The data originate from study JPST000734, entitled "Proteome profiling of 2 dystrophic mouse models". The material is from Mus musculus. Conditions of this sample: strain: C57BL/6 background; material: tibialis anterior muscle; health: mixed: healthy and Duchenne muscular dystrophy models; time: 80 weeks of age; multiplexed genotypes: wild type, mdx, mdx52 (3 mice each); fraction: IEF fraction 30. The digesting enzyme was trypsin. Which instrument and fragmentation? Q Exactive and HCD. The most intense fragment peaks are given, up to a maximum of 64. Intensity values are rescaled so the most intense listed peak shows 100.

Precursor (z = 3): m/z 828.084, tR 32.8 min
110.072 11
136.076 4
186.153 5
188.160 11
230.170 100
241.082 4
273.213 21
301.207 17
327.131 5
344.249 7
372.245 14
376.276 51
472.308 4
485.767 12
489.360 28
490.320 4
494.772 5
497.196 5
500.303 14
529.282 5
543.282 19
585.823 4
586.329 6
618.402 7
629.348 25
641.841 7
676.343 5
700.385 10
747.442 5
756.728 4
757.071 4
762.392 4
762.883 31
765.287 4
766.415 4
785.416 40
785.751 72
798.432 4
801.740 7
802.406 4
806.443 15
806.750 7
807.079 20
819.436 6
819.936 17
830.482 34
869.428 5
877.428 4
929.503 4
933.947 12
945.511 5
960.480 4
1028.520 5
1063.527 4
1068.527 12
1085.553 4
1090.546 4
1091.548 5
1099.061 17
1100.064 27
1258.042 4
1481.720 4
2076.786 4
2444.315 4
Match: (+229.16)-AAQEANRDLM(+15.99)QDM(+15.99)EELK(+229.16), confident, 99%
Calculated mass: 2481.2245 Da
Bond coverage: 11 of 16
From protein: CAP-Gly domain-containing linker protein 1 (Clip1, Q922J3)
Taxon: Mus musculus
Order taken from the database: N6-R7, L9-M13
Explained peaks: 230.170 whole tag, 376.276 y1, 830.482 y5-CH4SO, 489.360 y2, 629.348 b4, 273.213 a1, 543.282 b8²⁺, 301.207 b1, 372.245 b2, 500.303 b3, 1068.527 b8-NH3, 485.767 b7²⁺, 700.385 b5, 344.249 a2, 618.402 y3, 806.750 precursor-CH4SO³⁺, 945.511 y6-CH4SO, 747.442 y4, 1085.553 b8, 472.308 a3